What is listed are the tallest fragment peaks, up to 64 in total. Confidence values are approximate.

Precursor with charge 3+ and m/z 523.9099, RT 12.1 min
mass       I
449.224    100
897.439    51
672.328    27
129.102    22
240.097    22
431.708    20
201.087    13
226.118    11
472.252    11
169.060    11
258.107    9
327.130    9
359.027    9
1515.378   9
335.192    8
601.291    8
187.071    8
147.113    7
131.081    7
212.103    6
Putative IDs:
1. EGAEQSAPQAEHSTK (confidence 99%)
Calculated monoisotopic mass: 1568.7067 Da
Mass error: +0.8 ppm
From protein: Uncharacterized protein (AFUA_1G13670, E9R0F1)
Location: 177-191
Residues the ladder does not order: E1-G2, E4-A7, P8-Q9, S13-T14
What each peak is: {"129.102": "y1-H2O", "147.113": "y1", "169.060": "b2-H2O", "187.071": "b2", "201.087": "AE internal", "226.118": "PQ internal", "240.097": "b3-H2O", "258.107": "b3", "335.192": "y3", "449.224": "y8 2+", "472.252": "y4", "601.291": "y5", "672.328": "y6", "897.439": "y8"}

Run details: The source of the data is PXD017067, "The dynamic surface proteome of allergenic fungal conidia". Sample details: material: resting conidia. For digestion, trypsin was used. Instrument used: Q Exactive.